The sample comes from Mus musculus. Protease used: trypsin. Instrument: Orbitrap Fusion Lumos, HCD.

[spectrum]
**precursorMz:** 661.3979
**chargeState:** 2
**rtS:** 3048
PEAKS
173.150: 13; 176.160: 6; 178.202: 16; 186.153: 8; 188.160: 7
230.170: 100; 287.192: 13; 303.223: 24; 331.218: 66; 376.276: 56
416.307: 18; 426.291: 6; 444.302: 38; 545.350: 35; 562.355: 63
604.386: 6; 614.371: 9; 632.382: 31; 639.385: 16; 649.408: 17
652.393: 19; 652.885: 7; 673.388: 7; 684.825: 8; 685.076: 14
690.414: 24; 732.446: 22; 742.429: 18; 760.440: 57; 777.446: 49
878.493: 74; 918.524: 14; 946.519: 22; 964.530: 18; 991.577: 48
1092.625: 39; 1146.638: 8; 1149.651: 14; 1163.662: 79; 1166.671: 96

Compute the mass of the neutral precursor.
The value is 1320.781 Da, the product of (m/z − 1.00728) and 2.

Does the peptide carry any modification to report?
Yes. To be listed: a TMT 6/10/11-plex tag on the N-terminus and a TMT 6/10/11-plex tag on K7.

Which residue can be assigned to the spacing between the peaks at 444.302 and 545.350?
Between the peaks lies a gap of 101.048, matching threonine (T), for which the residue mass is 101.048.

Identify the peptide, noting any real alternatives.
1) (+229.16)-TITSQWK(+229.16) [very strong, 98%]

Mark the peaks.
230.17 is tag ion, 878.49 is y5, 331.22 is b1, 562.36 is y2, 760.44 is b5, 376.28 is y1, 777.45 is y4, 991.58 is y6, 444.30 is b2, 545.35 is b3, 632.38 is b4, 690.41 is y3, 303.22 is a1, 732.45 is a5, 946.52 is b6, 652.39 is precursor-H2O²⁺, 416.31 is a2, 742.43 is b5-H2O, 918.52 is a6, 614.37 is b4-H2O, 652.89 is precursor-NH3²⁺, 673.39 is y3-NH3, 604.39 is a4, 426.29 is b2-H2O